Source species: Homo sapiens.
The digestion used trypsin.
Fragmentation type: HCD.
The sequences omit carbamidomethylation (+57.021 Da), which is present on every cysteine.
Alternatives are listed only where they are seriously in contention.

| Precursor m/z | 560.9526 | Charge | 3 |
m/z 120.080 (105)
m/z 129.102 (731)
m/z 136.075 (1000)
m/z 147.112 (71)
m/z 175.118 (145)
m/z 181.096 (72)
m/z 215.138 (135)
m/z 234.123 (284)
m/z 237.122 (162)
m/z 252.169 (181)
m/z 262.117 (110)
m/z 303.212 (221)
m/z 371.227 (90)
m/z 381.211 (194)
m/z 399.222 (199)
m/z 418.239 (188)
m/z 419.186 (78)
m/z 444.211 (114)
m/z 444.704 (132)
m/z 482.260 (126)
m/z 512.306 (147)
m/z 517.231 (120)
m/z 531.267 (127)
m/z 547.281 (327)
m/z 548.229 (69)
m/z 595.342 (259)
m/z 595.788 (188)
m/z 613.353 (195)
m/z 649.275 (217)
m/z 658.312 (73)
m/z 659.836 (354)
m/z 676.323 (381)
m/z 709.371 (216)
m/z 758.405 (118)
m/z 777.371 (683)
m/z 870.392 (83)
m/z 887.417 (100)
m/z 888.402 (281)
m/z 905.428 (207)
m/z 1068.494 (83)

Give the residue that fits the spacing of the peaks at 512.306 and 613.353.
The gap is 101.047, which matches threonine (T), residue mass 101.048.

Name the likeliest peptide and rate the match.
(ac)-VKELTYQTEEDRK - confident

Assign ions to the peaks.
y1: 147.112
y2: 303.212
y3: 418.239
y4: 547.281
y5: 676.323
y6: 777.371
y7: 905.428
y8: 1068.494
b3: 399.222
b4: 512.306
b5: 613.353
y1-H2O: 129.102
y5-H2O: 658.312
y7-H2O: 887.417
y7-NH3: 888.402
y7-H2O++: 444.211
y7-NH3++: 444.704
b2-H2O: 252.169
b3-H2O: 381.211
b5-H2O: 595.342
b6-H2O: 758.405
a3: 371.227
int. LT: 215.138
immonium Y: 136.075

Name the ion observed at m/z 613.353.
Ion: b5. m/z: 613.353. Corresponds to the first 5 residues (VKELT), charge 1+.